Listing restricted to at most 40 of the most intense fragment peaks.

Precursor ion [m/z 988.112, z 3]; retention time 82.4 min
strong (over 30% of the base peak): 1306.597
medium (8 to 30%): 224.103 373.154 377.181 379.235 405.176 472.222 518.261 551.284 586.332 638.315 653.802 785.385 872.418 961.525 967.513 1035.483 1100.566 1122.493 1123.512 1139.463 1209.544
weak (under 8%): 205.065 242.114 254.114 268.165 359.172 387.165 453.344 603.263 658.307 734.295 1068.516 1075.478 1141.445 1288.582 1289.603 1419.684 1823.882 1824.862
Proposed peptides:
#1 GM(+15.99)PAVMMQNYPGSYLPSSYSFSPYGSK [0.99]
Modifications: oxidation on M2
Formula: C133H192N30O41S3
Theoretical neutral mass: 2961.3023 Da
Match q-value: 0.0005
Peak assignments:
mz,ion
1306.597,y12
551.284,y5
872.418,y8
1139.463,b10
638.315,y6
653.802,y12++
1209.544,y11
472.222,b5
1035.483,y9
224.103,internal PGS-H2O
373.154,b4
518.261,internal PGSYL
785.385,y7
405.176,internal YPGS
1288.582,y12-H2O
205.065,b2
242.114,internal PGS
603.263,b6
268.165,internal PAV
1419.684,y13
658.307,internal PAVMMQ
734.295,b7
1075.478,b10-CH4SO

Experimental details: The origin of the sample is Mus musculus. The study asks how the Xist-binding protein SPEN mediates gene silencing during X-chromosome loss of activity in mouse embryos and embryonic stem cells. Proteomics after GFP-trap pull-down from nuclear extracts was used to identify protein partners of SPEN's SPOC domain. The sample: material: nuclear extract; extract: GFP-trap immunoprecipitate. Protein digestion was performed with trypsin. Instrument: Q Exactive HF-X; fragmentation: HCD.